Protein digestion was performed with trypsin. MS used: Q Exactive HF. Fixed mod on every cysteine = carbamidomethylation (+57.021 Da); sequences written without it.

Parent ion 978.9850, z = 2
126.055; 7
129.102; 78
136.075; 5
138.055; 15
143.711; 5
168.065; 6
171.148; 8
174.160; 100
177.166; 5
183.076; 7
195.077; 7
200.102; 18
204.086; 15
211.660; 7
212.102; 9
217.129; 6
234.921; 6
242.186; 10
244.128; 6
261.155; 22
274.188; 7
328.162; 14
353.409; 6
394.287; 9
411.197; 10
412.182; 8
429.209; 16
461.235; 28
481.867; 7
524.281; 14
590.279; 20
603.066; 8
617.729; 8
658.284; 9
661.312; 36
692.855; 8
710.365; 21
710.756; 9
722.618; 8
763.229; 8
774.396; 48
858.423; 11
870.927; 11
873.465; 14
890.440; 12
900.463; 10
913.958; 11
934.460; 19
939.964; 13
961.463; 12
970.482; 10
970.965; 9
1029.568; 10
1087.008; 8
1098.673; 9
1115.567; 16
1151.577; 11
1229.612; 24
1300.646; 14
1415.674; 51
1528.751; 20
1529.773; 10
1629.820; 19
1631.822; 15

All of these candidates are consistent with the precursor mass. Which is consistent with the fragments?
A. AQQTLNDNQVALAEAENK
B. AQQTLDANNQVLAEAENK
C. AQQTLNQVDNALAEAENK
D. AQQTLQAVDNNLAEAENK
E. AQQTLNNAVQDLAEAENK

B fits best. A count of matched b and y ions gives 11 for A, 15 for B, 11 for C, 11 for D and 11 for E.

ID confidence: secure, 99%
Peaks accounted for:
- y1-H2O, 129.102
- b2-NH3, 183.076
- b2, 200.102
- y2-NH3, 244.128
- y2, 261.155
- b3, 328.162
- b4-H2O, 411.197
- b4-NH3, 412.182
- b4, 429.209
- y4, 461.235
- b5-H2O, 524.281
- y5, 590.279
- y6, 661.312
- y7, 774.396
- y16-NH3++, 870.927
- y8, 873.465
- y17-H2O++, 934.460
- y10, 1115.567
- y11, 1229.612
- y12, 1300.646
- y13, 1415.674
- y14, 1528.751
- y15, 1629.820